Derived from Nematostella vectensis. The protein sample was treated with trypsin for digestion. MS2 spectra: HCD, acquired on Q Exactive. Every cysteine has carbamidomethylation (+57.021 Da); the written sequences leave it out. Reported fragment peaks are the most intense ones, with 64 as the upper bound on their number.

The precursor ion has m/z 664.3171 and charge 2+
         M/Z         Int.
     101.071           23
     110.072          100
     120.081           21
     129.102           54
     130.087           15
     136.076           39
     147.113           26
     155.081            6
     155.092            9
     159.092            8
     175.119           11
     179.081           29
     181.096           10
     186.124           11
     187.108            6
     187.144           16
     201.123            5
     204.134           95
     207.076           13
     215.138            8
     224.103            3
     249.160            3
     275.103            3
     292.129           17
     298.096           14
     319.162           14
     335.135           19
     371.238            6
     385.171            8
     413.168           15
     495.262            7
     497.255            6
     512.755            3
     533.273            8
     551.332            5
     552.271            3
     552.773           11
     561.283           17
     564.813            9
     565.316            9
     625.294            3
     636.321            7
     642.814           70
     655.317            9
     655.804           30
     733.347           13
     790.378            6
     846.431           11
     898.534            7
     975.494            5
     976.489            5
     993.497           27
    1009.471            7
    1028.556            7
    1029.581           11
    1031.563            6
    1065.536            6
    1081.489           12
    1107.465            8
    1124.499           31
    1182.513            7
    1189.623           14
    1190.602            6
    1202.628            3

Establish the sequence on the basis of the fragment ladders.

In neutral form, the 2+ precursor at m/z 664.3171 has a mass of 1326.620 Da.

The y ions, taken from the C-terminus, build up from water plus a proton (19.018):
y1 147.113: +128.095 = K
y2 204.134: +57.021 = G
y3 319.162: +115.028 = D
y ion 733.347: +414.185 = a gap of unknown composition
y ion 846.431: +113.084 = L/I
y ion 993.497: +147.066 = F
MH+ - last y ion: 334.13 = a gap of unknown composition

b fragments, read from the N-terminus, starting with one proton (1.007):
b1 207.076: +206.069 = Y with the terminal +43.01
b2 335.135: +128.059 = Q
b ion 1009.471: +674.336 = a gap of unknown composition
b ion 1124.499: +115.028 = D
Last b -> MH+ - H2O (whole peptide): 185.12 = a gap, perhaps G + K

Together the steps give [Carbamyl]-YQFL{414.185}DGK, with each open stretch written as its mass. Any L could be I.

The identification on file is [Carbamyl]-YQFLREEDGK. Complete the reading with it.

414.185 Da is REE, whose residues add up to 414.186.
Peptide mass: 1326.620 Da (calculated).

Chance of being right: 90%
Ions assigned: 101.071 [immonium Q], 120.081 [immonium F], 129.102 [y(1)-H2O], 130.087 [y(1)-NH3], 136.076 [immonium Y], 147.113 [y(1)], 179.081 [a(1)], 186.124 [y(2)-H2O], 187.108 [y(2)-NH3], 204.134 [y(2)], 207.076 [b(1)], 319.162 [y(3)], 335.135 [b(2)], 497.255 [y(8)++], 552.773 [y(9)-NH3++], 561.283 [y(9)++], 655.317 [precursor-H2O++], 655.804 [precursor-NH3++], 733.347 [y(6)], 846.431 [y(7)], 975.494 [y(8)-H2O], 976.489 [y(8)-H2O isotope], 993.497 [y(8)], 1009.471 [b(7)], 1107.465 [b(8)-NH3], 1124.499 [b(8)]